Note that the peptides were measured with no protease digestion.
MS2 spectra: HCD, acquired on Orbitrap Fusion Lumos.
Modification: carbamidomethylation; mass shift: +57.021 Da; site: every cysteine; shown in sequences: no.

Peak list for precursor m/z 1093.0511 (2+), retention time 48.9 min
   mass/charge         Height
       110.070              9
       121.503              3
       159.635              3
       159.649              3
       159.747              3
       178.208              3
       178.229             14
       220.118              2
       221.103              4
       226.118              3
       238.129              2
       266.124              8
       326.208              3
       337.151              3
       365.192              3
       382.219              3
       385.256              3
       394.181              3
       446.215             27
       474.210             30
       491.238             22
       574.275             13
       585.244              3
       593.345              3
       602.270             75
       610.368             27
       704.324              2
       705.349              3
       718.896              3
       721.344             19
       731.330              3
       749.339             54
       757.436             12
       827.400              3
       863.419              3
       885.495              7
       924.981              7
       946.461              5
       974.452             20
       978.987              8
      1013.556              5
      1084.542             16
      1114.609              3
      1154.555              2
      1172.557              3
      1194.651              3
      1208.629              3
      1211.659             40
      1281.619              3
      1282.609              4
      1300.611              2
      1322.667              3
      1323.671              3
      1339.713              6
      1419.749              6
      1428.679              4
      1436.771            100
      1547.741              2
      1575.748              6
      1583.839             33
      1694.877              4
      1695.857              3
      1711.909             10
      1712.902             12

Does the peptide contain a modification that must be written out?
Yes, it has cyclisation to pyroglutamate on the N-terminus.

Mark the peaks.
- imm. H, 110.070
- int. PQ, 226.118
- int. QH-CO, 238.129
- int. QH, 266.124
- b3, 337.151
- int. PQR, 382.219
- y3, 385.256
- a4, 446.215
- b4, 474.210
- int. PQHQ, 491.238
- a5, 574.275
- b5-NH3, 585.244
- y5-NH3, 593.345
- b5, 602.270
- y5, 610.368
- y12++, 718.896
- a6, 721.344
- b6-H2O, 731.330
- b6, 749.339
- y6, 757.436
- y7, 885.495
- y15++, 924.981
- a8, 946.461
- b8, 974.452
- b16++, 978.987
- y8, 1013.556
- precursor-NH3++, 1084.542
- y9, 1114.609
- b10-H2O, 1154.555
- b10, 1172.557
- y10, 1211.659
- b11-H2O, 1282.609
- b11, 1300.611
- y11, 1339.713
- y12-NH3, 1419.749
- b12, 1428.679
- y12, 1436.771
- a13, 1547.741
- b13, 1575.748
- y13, 1583.839
- y14-NH3, 1694.877
- y14, 1711.909
- y14 13C, 1712.902

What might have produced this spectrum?
- (-17.03)-QPQHQFPQPTQQFPQRPL, probability 99%